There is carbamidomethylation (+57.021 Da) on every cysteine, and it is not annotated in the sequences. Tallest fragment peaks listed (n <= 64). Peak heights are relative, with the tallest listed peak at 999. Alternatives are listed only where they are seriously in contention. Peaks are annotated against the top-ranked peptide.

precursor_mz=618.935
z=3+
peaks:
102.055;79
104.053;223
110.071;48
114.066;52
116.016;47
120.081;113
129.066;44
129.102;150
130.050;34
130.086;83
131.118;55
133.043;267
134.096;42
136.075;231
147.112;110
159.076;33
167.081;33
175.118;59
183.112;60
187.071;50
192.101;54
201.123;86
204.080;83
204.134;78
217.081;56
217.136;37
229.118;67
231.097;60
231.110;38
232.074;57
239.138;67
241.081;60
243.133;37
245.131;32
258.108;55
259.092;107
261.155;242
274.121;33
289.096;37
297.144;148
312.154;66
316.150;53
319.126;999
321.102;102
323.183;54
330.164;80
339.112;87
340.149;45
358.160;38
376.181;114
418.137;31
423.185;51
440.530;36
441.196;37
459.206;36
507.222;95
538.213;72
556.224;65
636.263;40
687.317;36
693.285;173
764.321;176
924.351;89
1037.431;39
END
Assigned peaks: 147.112: y1 +K | 204.134: y2 +G | 261.155: y3 +G | 376.181: y4 +D | 507.222: y5 +M | 636.263: y6 +E | 693.285: y7 +G | 764.321: y8 +A | 924.351: y9 +C | 1037.431: y10 +L | 259.092: b2 +EE | 358.160: b3 +V | 459.206: b4 +T | 687.317: b6 +DL | 129.102: y1-H2O | 130.086: y1-NH3 | 241.081: b2-H2O | 340.149: b3-H2O | 441.196: b4-H2O | 556.224: b5-H2O | 102.055: a1 | 231.097: a2 | 330.164: a3 | 258.108: int(AGE) | 289.096: int(CAG) | 316.150: int(VTD) | 418.137: int(CAGE) | 104.053: imm M | 133.043: imm C(cam)
First choice: EEVTDLMLCAGEMDGGK, 0.99
Molecular formula: C74H123N19O30S3 | Matched intensity: 46% | Bond coverage: 14 of 16 | Precursor neutral mass: 1853.783 Da | Order not shown by the fragments: D5-L6

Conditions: Organism(s): Rattus norvegicus. Digest: trypsin.